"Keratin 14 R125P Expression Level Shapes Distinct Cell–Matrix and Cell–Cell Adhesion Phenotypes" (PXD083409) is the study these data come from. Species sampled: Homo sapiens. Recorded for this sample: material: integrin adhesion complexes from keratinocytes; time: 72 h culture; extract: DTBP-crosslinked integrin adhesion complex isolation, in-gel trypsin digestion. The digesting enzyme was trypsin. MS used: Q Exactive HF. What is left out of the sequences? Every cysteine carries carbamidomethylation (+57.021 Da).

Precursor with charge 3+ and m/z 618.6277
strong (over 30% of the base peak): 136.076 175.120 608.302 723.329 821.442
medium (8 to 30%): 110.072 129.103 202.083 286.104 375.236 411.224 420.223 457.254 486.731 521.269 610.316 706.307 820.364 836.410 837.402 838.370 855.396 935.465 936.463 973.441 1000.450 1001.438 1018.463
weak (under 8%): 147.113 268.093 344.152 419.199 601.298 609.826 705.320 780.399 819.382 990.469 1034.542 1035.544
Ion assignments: imm. H 110.072, imm. Y 136.076, y1 175.120, b9-H2O²⁺ 419.199, y4 420.223, y5 521.269, y6 608.302, y7-H2O 705.320, y7-NH3 706.307, y7 723.329, y8-NH3 819.382, y8 836.410, b9-NH3 838.370, b9 855.396, a10 990.469, b10-H2O 1000.450, b10-NH3 1001.438, b10 1018.463
Likeliest peptide: QSLTHGSSGYIN(deam)STGSTR, high, 90%
Chemical formula: C75H120N24O31; Precursor error: +3.3 ppm; Bond coverage: 7 of 17; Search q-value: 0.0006; Protein: Collagen alpha-1(XVII) chain (COL17A1, Q9UMD9); Protein positions: 55-72; Protein's organism: Homo sapiens; Measured neutral mass: 1852.861 Da